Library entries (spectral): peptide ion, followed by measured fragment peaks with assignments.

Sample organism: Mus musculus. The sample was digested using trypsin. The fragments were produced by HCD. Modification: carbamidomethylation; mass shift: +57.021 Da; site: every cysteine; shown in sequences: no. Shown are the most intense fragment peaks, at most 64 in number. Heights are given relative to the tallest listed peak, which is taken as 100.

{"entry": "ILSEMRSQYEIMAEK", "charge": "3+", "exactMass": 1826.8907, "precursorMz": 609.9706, "mass": [101.071,102.055,104.053,110.072,120.081,129.066,129.102,130.087,135.123,136.076,136.106,147.113,153.133,159.091,175.090,199.181,201.087,201.124,203.085,215.139,217.082,227.176,239.095,240.135,243.134,244.165,248.160,249.090,258.145,276.156,293.114,299.062,300.156,332.127,347.193,355.070,385.222,478.233,489.251,504.224,506.214,562.755,591.317,600.359,686.051,693.331,694.381,719.315,762.763,795.344,801.369,857.912,882.379,908.425,983.425,1011.419,1124.505,1227.548,1237.590,1255.548,1298.590,1326.577,1427.627,1455.620], "relInt": [7.1,14.5,20.9,22.4,16.3,4.2,49.9,32.9,10.1,20.6,3.8,41.2,4.0,4.0,3.8,100.0,4.5,10.9,4.1,4.7,7.2,20.0,3.8,9.4,4.8,6.2,5.7,5.5,26.6,16.9,4.3,3.6,3.7,3.9,22.7,13.1,4.4,16.4,3.5,4.2,7.7,4.7,6.6,5.6,3.9,7.3,4.5,6.5,4.1,5.9,27.1,7.9,4.3,3.9,5.2,27.2,18.4,4.2,4.6,6.0,6.2,4.6,4.4,4.5], "ion": ["Imm-Q","Imm-E","Imm-M","","","","y1-H2O","y1-NH3","","Imm-Y","","y1","","","int(MA-CO)","a2","int(AE)","int(LS)","int(MA)","int(EI-CO)","int(SE)","b2","","","int(EI)","","","","y2-H2O","y2","int(YE)","","","int(MAE)","y3","","","y4","","int(SEMR)","","","y5","","","y11++","","","","","y13++","y14++","","","","","","","b10","","","","",""]}
Conf.: 99%